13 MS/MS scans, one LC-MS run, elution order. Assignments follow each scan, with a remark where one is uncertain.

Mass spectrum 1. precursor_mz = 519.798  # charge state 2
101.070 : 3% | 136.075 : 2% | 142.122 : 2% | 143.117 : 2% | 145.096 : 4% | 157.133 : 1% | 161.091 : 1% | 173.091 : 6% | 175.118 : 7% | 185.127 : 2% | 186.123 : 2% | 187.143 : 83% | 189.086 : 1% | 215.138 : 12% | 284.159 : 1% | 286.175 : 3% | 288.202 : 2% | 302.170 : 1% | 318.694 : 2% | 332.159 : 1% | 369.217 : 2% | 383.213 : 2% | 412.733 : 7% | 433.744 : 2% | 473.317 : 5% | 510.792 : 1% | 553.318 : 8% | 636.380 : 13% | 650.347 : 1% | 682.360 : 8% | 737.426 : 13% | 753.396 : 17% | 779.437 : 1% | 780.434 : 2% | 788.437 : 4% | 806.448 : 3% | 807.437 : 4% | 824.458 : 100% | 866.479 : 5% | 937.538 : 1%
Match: TISTYK[+57.0215]LR 0.90
Peak annotations: 824.458 -> y6; 187.143 -> a2; 737.426 -> y5; 636.380 -> y4; 215.138 -> b2; 412.733 -> y6^2; 175.118 -> y1; 473.317 -> y3; 807.437 -> y6-NH3; 806.448 -> y6-H2O; 288.202 -> y2; 369.217 -> y5^2; 136.075 -> imm. Y; 318.694 -> y4^2; 937.538 -> y7; 189.086 -> int. ST; 302.170 -> b3; 284.159 -> b3-H2O; 161.091 -> int. ST-CO; 510.792 -> prec-H2O^2

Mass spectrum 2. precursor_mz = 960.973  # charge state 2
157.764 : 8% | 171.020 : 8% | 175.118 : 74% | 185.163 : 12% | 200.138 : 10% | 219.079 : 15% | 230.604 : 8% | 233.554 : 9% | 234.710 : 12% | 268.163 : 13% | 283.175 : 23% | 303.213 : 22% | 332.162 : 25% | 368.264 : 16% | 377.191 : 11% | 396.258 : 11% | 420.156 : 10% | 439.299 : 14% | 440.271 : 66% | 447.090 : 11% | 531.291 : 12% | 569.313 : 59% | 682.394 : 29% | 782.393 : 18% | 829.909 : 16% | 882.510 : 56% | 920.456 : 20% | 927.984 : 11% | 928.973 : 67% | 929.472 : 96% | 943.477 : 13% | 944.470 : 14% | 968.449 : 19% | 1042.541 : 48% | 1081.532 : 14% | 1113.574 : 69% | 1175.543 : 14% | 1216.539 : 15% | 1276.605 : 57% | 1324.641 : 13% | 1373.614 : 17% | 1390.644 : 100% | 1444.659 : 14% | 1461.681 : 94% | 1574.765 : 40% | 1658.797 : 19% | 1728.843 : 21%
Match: KAM[+15.9949]LANM[+31.9898]AC[+57.0215]SLIEHKR 0.85; alternatively something unlisted 0.15
Peak annotations: 1390.644 -> y11; 929.472 -> prec-CH4SO^2 M+1; 1461.681 -> y12; 175.118 -> y1; 1113.574 -> y9; 928.973 -> prec-CH4SO^2; 440.271 -> y3; 569.313 -> y4; 1276.605 -> y10; 882.510 -> y7; 1042.541 -> y8; 1574.765 -> y13; 682.394 -> y5; 332.162 -> int. AM[+15.9949]L; 283.175 -> b3-CH4SO; 303.213 -> y2; 1728.843 -> y15-CH4SO; 1373.614 -> y11-NH3; 219.079 -> int. AM[+15.9949]; 1444.659 -> y12-NH3; 1175.543 -> b11-CH4SO; 531.291 -> b5; 396.258 -> b4-CH4SO; 200.138 -> b2

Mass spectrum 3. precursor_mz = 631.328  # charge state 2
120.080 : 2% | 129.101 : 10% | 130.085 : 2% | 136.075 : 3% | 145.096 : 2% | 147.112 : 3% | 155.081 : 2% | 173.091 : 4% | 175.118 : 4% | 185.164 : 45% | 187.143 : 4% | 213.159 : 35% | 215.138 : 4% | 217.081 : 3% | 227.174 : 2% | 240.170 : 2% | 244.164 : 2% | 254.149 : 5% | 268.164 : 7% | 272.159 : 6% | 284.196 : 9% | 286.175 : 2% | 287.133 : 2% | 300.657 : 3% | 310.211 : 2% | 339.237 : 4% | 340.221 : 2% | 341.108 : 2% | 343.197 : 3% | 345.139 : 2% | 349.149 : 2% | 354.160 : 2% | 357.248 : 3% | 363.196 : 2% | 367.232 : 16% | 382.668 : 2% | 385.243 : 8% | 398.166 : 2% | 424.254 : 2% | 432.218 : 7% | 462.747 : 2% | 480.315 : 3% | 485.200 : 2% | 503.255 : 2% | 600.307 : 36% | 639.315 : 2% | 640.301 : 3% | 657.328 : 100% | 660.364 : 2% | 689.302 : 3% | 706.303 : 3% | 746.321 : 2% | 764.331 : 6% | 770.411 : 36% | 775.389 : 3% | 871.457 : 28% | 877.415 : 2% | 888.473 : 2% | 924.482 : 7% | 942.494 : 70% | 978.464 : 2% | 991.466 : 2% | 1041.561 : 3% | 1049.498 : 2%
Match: IVATLGP[+15.9949]AC[+57.0215]STR 0.75; alternatively something unlisted 0.25
Peak annotations: 185.164 -> a2; 213.159 -> b2; 367.232 -> b4-H2O; 284.196 -> b3; 385.243 -> b4; 268.164 -> int. ATL-H2O; 272.159 -> int. VAT; 764.331 -> y7; 254.149 -> int. VAT-H2O; 175.118 -> y1; 480.315 -> b5-H2O; 357.248 -> a4; 343.197 -> int. ATLG; 689.302 -> y6-H2O; 363.196 -> y3; 1049.498 -> y10; 354.160 -> y6^2; 877.415 -> y8; 978.464 -> y9; 286.175 -> int. ATL; 382.668 -> y7^2; 746.321 -> y7-H2O

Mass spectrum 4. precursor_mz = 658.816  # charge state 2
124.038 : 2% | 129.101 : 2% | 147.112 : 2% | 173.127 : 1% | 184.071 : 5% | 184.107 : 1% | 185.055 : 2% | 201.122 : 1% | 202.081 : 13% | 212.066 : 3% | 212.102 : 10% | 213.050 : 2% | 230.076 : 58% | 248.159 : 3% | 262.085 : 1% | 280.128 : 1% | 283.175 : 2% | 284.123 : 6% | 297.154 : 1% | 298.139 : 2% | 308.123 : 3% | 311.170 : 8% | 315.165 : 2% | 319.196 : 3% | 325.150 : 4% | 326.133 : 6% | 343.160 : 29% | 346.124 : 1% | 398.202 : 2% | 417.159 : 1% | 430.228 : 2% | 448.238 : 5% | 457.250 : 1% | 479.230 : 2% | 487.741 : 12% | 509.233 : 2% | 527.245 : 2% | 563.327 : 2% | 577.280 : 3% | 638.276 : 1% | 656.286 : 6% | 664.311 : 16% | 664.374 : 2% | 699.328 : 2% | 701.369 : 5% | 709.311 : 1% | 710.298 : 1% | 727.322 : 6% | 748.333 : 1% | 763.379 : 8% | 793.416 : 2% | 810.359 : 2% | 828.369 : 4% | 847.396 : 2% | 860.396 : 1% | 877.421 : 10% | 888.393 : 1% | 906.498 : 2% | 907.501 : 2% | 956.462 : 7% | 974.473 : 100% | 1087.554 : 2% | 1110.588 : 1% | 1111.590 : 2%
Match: NDIPNVSEEATK 0.99
Peak annotations: 974.473 -> y9; 230.076 -> b2; 343.160 -> b3; 664.311 -> y6; 202.081 -> a2; 487.741 -> y9^2; 877.421 -> y8; 212.102 -> int. PN; 311.170 -> int. PNV; 763.379 -> y7; 956.462 -> y9-H2O; 656.286 -> int. PNVSEE; 326.133 -> b3-NH3; 448.238 -> y4; 325.150 -> b3-H2O; 577.280 -> y5; 212.066 -> b2-H2O; 319.196 -> y3; 248.159 -> y2; 527.245 -> int. PNVSE; 213.050 -> b2-NH3; 1087.554 -> y10; 479.230 -> y9-NH3^2; 398.202 -> int. PNVS; 315.165 -> a3; 129.101 -> y1-H2O; 147.112 -> y1; 430.228 -> y4-H2O; 860.396 -> y8-NH3; 184.107 -> int. PN-CO; 346.124 -> int. SEE; 417.159 -> int. SEEA

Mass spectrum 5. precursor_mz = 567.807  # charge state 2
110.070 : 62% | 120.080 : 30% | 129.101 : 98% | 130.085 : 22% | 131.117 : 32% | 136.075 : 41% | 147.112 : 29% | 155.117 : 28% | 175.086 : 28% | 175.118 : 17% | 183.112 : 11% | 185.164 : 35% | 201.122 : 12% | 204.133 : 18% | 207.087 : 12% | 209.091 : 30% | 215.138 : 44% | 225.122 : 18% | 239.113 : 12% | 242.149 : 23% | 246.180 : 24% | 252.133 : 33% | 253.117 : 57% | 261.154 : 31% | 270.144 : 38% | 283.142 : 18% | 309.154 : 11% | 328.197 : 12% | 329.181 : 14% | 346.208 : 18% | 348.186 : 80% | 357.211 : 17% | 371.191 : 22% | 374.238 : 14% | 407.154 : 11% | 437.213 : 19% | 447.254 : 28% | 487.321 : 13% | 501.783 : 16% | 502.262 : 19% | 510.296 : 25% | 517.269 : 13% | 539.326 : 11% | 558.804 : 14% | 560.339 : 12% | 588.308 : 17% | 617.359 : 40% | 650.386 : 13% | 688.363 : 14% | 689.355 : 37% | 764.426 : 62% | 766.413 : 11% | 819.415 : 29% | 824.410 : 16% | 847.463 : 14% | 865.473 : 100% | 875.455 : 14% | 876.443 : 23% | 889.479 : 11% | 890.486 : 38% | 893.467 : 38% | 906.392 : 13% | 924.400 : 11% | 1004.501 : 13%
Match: [+26.0157]-DKTFGLVSGGK 0.55; alternatively something unlisted 0.45
Peak annotations: 865.473 -> y9; 129.101 -> y1-H2O; 348.186 -> y4; 764.426 -> y8; 253.117 -> b2-NH3; 617.359 -> y7; 270.144 -> b2; 252.133 -> b2-H2O; 261.154 -> y3; 120.080 -> imm. F; 147.112 -> y1; 447.254 -> y5; 242.149 -> a2; 371.191 -> b3; 130.085 -> y1-NH3; 204.133 -> y2; 357.211 -> int. GLVS; 847.463 -> y9-H2O; 688.363 -> b6; 558.804 -> prec-H2O^2; 560.339 -> y6

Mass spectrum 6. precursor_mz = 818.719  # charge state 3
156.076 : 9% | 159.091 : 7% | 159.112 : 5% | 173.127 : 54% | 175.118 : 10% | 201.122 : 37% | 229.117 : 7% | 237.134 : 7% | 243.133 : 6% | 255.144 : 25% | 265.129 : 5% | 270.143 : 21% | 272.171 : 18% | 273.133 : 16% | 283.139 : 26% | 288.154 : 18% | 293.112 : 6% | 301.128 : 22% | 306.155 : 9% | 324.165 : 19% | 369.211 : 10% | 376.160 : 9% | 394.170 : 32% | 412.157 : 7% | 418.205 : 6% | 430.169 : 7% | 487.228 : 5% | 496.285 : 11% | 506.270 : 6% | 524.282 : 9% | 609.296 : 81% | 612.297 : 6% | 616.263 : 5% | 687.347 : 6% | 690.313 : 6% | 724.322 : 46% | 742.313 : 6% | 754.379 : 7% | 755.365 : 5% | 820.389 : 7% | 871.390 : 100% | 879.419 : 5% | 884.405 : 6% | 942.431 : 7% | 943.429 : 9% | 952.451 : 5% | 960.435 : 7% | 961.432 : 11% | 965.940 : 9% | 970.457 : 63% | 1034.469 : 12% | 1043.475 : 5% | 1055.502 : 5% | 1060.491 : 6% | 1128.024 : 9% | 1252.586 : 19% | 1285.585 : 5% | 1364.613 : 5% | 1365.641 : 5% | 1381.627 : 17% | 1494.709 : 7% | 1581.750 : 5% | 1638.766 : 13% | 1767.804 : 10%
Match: TVSVHYEGSLEN[-17.0265]GKVFDSSYPR 0.75; alternatively something unlisted 0.25
Peak annotations: 871.390 -> y7; 609.296 -> y5; 970.457 -> y8; 173.127 -> a2; 724.322 -> y6; 201.122 -> b2; 283.139 -> int. N[-17.0265]GK; 255.144 -> y2-NH3; 301.128 -> int. HY; 270.143 -> b3-H2O; 1252.586 -> y11; 324.165 -> int. SVH; 272.171 -> y2; 288.154 -> b3; 1381.627 -> y12; 273.133 -> int. HY-CO; 1638.766 -> y15; 1034.469 -> y18^2; 496.285 -> a5; 175.118 -> y1; 369.211 -> b4-H2O; 1767.804 -> y16; 965.940 -> y17^2; 306.155 -> int. SVH-H2O; 524.282 -> b5; 1494.709 -> y13; 430.169 -> int. HYE; 237.134 -> int. VH; 412.157 -> int. HYE-H2O; 942.431 -> b9-H2O; 960.435 -> b9; 418.205 -> y3-NH3; 506.270 -> b5-H2O; 293.112 -> int. YE; 687.347 -> b6; 884.405 -> y16^2; 243.133 -> int. LE; 1364.613 -> y12-NH3; 952.451 -> y8-H2O; 487.228 -> int. SVHY; 1055.502 -> b10-H2O; 1581.750 -> y14

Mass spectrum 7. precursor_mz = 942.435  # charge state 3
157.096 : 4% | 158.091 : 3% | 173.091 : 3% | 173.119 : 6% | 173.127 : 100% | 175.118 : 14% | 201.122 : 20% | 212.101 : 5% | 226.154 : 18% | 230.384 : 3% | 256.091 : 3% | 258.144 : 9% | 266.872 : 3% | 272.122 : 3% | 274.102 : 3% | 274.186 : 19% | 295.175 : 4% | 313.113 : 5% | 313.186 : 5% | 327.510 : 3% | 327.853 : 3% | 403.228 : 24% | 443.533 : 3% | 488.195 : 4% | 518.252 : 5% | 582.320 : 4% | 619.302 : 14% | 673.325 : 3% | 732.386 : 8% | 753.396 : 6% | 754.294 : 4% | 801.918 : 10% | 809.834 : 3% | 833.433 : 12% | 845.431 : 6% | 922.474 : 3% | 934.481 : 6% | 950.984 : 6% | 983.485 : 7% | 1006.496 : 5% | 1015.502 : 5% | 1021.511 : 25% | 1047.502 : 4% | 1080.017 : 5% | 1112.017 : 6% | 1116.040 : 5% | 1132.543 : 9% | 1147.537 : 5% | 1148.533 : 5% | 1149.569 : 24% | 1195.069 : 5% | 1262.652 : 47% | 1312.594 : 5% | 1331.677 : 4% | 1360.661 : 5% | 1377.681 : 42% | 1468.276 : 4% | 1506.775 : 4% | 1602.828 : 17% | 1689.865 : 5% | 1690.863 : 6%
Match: TVGDGTAEEGAM[+15.9949]SPKN[+0.9840]LQSTTITDEVR selected as M+1 0.90
Peak annotations: 173.127 -> a2; 1262.652 -> y11; 1377.681 -> y12; 1021.511 -> y9; 403.228 -> y3; 1149.569 -> y10; 201.122 -> b2; 274.186 -> y2; 226.154 -> int. PK; 1602.828 -> y14; 619.302 -> y5; 175.118 -> y1; 833.433 -> y7; 801.918 -> y14^2; 1132.543 -> y10-NH3; 258.144 -> b3; 732.386 -> y6; 753.396 -> y13^2; 1112.017 -> y20^2; 1690.863 -> y15 M+1; 845.431 -> y15^2; 934.481 -> y8; 1312.594 -> y25^2; 313.186 -> int. SPK; 1360.661 -> y12-NH3; 518.252 -> y4; 1689.865 -> y15; 1015.502 -> y19-CH4SO^2; 1147.537 -> y21^2; 1080.017 -> y20-CH4SO^2; 157.096 -> int. VG; 295.175 -> int. SPK-H2O; 582.320 -> int. PKN[+0.9840]LQ; 1047.502 -> y19^2; 256.091 -> int. DGT-H2O; 272.122 -> int. VGD; 274.102 -> int. DGT; 173.091 -> int. TA; 158.091 -> y1-NH3

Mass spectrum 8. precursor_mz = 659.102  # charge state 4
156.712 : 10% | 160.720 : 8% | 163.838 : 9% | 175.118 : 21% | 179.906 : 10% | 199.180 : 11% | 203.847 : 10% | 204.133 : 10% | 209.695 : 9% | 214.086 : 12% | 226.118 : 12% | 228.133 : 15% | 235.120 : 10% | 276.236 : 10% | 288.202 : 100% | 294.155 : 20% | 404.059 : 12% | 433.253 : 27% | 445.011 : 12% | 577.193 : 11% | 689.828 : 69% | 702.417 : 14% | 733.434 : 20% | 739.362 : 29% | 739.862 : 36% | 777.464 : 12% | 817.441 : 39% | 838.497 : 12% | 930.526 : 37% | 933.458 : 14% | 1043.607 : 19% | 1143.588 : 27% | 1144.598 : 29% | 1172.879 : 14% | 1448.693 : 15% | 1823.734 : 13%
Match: [+26.0157]-HAVVKVEDSEEEVILLDAIENKK 0.35; alternatively something unlisted 0.65
Peak annotations: 689.828 -> b12^2; 817.441 -> y7; 930.526 -> y8; 739.862 -> b13^2 M+1; 739.362 -> b13^2; 433.253 -> b4; 1043.607 -> y9; 702.417 -> y6; 235.120 -> b2

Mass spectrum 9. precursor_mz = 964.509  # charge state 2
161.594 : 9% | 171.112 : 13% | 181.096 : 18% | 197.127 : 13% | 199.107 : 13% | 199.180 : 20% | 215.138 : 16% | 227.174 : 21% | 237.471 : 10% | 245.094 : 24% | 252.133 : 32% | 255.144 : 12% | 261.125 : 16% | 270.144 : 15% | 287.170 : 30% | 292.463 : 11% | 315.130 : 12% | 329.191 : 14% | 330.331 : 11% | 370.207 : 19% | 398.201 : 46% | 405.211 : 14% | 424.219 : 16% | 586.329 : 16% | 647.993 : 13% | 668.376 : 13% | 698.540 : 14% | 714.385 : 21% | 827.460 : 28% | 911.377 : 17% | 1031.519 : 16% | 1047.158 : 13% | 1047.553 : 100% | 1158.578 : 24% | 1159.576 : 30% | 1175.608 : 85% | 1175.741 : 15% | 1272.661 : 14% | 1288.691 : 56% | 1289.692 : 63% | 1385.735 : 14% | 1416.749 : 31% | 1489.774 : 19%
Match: EIPTAQLQGYLQSAVGPR 0.90
Peak annotations: 1047.553 -> y10; 1175.608 -> y11; 1289.692 -> y12 M+1; 1288.691 -> y12; 398.201 -> int. PTAQ; 252.133 -> int. PTA-H2O; 1416.749 -> y13; 1159.576 -> y11-NH3 M+1; 827.460 -> y8; 1158.578 -> y11-NH3; 714.385 -> y7; 370.207 -> int. QLQ; 586.329 -> y6; 215.138 -> a2; 270.144 -> int. PTA; 405.211 -> int. YLQ; 329.191 -> y3; 255.144 -> y2-NH3

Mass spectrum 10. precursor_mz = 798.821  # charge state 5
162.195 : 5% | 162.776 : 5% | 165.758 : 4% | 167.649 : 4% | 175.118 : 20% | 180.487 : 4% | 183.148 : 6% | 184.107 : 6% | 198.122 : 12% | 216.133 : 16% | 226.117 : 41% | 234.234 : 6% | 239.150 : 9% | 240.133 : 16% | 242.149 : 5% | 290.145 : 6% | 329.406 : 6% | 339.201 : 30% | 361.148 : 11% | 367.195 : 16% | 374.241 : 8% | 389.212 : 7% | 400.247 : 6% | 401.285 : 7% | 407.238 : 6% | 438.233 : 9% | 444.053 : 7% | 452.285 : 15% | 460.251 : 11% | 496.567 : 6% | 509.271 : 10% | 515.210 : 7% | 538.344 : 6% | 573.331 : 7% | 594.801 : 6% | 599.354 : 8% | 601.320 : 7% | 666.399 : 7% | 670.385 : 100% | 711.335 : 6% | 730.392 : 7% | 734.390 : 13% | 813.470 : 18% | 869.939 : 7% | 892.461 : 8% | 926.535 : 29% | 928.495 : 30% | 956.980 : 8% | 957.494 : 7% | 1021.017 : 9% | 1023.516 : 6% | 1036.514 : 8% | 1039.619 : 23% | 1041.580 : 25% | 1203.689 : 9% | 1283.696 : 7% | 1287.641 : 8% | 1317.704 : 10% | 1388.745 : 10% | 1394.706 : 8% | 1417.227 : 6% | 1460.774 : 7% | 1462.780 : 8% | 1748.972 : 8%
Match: SKPQIIFITSKAEYALKAFDYDAADYLQKPIAVDR selected as M+1 0.85; alternatively something unlisted 0.15
Peak annotations: 670.385 -> y6; 339.201 -> int. PQI; 926.535 -> y8; 1039.619 -> y9; 175.118 -> y1; 216.133 -> b2; 452.285 -> int. PQII; 198.122 -> b2-H2O; 460.251 -> y4; 1388.745 -> y12; 1317.704 -> y11; 599.354 -> int. PQIIF; 374.241 -> int. IIF; 730.392 -> y13^2; 573.331 -> y5; 389.212 -> y3; 290.145 -> y2

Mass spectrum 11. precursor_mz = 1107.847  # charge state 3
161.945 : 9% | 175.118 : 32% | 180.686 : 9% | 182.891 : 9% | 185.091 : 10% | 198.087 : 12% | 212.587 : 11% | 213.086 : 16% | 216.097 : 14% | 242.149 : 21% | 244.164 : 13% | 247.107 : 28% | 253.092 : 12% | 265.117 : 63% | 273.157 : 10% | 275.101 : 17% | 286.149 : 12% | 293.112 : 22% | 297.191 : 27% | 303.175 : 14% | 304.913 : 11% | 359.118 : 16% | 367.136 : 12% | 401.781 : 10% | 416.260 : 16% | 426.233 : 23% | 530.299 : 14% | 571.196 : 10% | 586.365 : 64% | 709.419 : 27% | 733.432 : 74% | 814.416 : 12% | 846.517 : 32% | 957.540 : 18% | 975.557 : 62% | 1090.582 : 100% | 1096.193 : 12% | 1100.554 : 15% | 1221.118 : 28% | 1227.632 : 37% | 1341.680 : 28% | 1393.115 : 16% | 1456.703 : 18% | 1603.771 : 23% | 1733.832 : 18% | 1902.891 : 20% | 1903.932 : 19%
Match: EYAN[+0.9840]GDTEPAKELGIEFDNHDEIFGIIQR 0.90
Peak annotations: 1090.582 -> y9; 733.432 -> y6; 586.365 -> y5; 265.117 -> a2; 975.557 -> y8; 1227.632 -> y10; 175.118 -> y1; 846.517 -> y7; 1341.680 -> y11; 1221.118 -> y21^2; 297.191 -> int. PAK; 1603.771 -> y13; 426.233 -> int. EPAK; 293.112 -> b2; 242.149 -> int. IQ; 957.540 -> y8-H2O; 1456.703 -> y12; 275.101 -> b2-H2O; 359.118 -> int. AN[+0.9840]GD; 416.260 -> y3; 303.175 -> y2; 367.136 -> int. DNH; 286.149 -> y2-NH3; 253.092 -> int. HD

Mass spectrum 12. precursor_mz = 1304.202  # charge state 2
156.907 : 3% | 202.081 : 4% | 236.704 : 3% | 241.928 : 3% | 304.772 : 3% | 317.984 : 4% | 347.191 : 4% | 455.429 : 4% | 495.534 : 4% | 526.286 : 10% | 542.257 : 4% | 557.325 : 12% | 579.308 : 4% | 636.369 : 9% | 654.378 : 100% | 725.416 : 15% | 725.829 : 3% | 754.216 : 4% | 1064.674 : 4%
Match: ADANSIQVFANNLGQLLLAPPLGE[+14.0157]K 0.40; alternatively something unlisted 0.60
Peak annotations: 654.378 -> y6; 725.416 -> y7; 557.325 -> y5; 636.369 -> y6-H2O; 347.191 -> y3; 1064.674 -> y10; 202.081 -> int. NS

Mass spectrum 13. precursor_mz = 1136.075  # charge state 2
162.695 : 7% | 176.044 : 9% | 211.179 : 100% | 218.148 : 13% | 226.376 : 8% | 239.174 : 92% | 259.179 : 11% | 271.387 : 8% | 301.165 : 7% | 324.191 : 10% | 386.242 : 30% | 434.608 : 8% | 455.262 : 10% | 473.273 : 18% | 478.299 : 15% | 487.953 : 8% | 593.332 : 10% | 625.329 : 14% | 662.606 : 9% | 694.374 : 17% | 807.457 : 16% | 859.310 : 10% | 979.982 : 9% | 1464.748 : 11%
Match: [+26.0157]-VIFSTSFGQEDQVITDFIAK 0.40; alternatively something unlisted 0.60
Peak annotations: 211.179 -> a2; 239.174 -> b2; 386.242 -> b3; 473.273 -> b4; 694.374 -> y6; 807.457 -> y7; 478.299 -> y4; 218.148 -> y2; 455.262 -> b4-H2O; 593.332 -> y5

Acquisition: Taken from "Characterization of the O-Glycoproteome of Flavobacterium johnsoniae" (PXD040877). Origin (species): Flavobacterium johnsoniae UW101. Recorded for this sample: strain: UW101; material: soluble fraction; extract: SDS-PAGE gel bands, trypsin digest. Proteolytic enzyme: trypsin. For these measurements the instrument was Orbitrap Fusion Lumos.